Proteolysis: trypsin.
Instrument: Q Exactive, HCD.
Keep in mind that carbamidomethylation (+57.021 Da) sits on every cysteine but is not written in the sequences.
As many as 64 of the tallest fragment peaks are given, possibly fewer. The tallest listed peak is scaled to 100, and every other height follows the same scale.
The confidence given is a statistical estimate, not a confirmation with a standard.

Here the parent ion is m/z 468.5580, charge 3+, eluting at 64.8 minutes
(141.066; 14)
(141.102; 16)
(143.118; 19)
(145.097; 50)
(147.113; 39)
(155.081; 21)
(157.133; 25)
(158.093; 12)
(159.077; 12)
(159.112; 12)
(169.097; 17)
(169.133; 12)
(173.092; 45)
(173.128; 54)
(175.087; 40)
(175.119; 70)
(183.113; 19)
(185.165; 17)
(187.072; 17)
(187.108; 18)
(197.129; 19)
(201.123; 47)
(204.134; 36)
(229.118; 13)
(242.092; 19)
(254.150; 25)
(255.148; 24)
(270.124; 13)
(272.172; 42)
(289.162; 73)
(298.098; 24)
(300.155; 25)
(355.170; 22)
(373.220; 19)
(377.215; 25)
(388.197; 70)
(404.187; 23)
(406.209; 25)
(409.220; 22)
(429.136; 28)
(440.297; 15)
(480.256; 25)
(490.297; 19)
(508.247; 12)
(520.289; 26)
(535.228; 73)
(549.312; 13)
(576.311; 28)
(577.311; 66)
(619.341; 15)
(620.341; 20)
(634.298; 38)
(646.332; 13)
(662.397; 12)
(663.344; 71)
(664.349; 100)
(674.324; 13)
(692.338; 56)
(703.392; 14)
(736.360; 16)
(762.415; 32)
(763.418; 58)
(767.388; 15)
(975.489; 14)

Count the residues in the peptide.
12 amino acid residues.

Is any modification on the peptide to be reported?
No, none.

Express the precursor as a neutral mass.
Evaluating 3 × (m/z − 1.00728) gives 1402.652 Da.

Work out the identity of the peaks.
175.119	y1 +R
289.162	y2 +N
404.187	y3 +D
535.228	y4 +M
634.298	y5 +V
187.072	b2 +AD
300.155	b3 +I
158.093	y1-NH3
159.077	a2

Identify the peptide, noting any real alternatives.
ADIVENQVMDNR (0.99)
Looks chimeric with: MCHPSVDGFTPR, charge 3, m/z 468.54; its peaks: y2 272.172, y3 373.220, b3 429.136, y4 520.289, y5 577.311, y6 692.338, y9 975.489